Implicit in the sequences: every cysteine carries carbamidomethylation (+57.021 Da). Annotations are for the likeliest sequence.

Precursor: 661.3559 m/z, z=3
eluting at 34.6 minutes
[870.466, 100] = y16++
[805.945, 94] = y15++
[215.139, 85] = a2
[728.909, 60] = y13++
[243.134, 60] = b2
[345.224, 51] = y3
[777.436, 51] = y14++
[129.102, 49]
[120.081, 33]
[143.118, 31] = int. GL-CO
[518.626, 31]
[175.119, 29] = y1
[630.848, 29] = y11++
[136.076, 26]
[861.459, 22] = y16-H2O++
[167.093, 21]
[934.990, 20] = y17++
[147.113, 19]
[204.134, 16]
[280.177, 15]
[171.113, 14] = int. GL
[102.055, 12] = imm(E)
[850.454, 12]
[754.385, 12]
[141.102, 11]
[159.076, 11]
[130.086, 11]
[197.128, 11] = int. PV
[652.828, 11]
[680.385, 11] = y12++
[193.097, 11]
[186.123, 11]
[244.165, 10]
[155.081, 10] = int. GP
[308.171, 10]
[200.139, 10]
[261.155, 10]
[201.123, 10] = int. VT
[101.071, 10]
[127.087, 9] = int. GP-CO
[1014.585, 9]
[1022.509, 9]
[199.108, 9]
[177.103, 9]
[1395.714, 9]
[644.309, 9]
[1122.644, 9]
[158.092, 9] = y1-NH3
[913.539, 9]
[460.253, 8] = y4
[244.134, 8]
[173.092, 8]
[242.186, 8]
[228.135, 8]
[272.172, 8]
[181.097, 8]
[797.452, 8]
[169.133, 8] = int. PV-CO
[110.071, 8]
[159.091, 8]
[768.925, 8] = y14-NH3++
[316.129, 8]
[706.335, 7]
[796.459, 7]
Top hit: LEEGPPVTTVLTREDGLR
How sure: 99%
Elemental formula: C85H144N24O30 | Calculated mass: 1981.0480 Da | Precursor error: -1.1 ppm | Explained intensity: 59% | Bond coverage: 10 of 17 | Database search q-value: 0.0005

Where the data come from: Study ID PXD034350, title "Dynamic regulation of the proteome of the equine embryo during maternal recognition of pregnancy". The sample was prepared from Equus caballus. The sample: material: embryo (conceptus). Proteins were proteolysed with trypsin. The peptide ions were fragmented by HCD; the mass spectrometer was Q Exactive HF.